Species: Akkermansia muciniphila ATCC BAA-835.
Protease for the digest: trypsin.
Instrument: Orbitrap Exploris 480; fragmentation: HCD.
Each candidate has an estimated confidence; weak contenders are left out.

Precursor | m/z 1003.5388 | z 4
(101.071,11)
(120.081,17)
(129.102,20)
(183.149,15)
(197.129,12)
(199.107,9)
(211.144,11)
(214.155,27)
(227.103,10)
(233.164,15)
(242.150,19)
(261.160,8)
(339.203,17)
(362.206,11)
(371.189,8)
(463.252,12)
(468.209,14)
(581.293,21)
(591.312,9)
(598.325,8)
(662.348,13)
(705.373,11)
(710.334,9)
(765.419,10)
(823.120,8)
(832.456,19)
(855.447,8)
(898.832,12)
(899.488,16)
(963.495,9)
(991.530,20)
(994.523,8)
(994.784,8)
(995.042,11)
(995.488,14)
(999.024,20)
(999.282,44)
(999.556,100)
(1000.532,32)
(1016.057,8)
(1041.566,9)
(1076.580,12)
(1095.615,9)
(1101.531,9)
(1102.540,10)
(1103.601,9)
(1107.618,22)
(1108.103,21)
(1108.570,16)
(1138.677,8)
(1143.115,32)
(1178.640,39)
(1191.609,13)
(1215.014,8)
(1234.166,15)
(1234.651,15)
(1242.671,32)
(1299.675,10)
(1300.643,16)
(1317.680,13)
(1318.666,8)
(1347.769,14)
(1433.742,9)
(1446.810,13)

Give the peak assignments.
{"y_4": 362.206, "y_5 +T": 463.252, "y_6 +Q": 591.312, "y_7 +A": 662.348, "y_9 +GL": 832.456, "y_10 +M": 963.495, "y_11 +L": 1076.580, "y_12 +D": 1191.609, "y_14 +NK": 1433.742, "y_19^2+": 999.556, "y_21^2+ +CI": 1107.618, "y_22^2+ +A": 1143.115, "y_23^2+ +A": 1178.640, "y_24^2+ +Q": 1242.671, "y_26^3+ +PI": 898.832, "y_28^2+ +PT": 1446.810, "y_31^3+ +YKT": 1095.615, "b_2 +QL": 242.150, "b_3 +E": 371.189, "b_5 +NL": 598.325, "b_11": 1317.680, "b_16^2+": 899.488, "y_1-18": 129.102, "y_24-17^2+": 1234.166, "b_4-17": 468.209, "b_5-17": 581.293, "b_6-17": 710.334, "b_9-17": 1102.540, "b_11-18": 1299.675, "b_11-17": 1300.643, "b_15-17^2+": 855.447, "b_20-18^2+": 1103.601, "a_1": 101.071, "a_2": 214.155, "precursor-18^4+": 999.024, "precursor-17^4+": 999.282, "PI-28 internal": 183.149, "TP internal": 199.107, "PI internal": 211.144, "PIQ internal": 339.203}

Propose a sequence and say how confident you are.
QLENLEYKTPTPIQAACIPLLLQNKDLMGLAQTGTGK
Certainty: 99%

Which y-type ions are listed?
y4, y5, y6, y7, y9, y10, y11, y12, y14, y19, y21, y22, y23, y24, y26, y28 and y31.

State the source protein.
DEAD-box ATP-dependent RNA helicase RhpA (Amuc_0015, B2UL73), residues 18 to 54.

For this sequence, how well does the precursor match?
Calculated m/z: 1003.5378; error: +1.0 ppm.

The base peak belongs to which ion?
The signal at m/z 999.556 is annotated y_19^2+: the last 19 residues (PLLLQNKDLMGLAQTGTGK), charge 2+.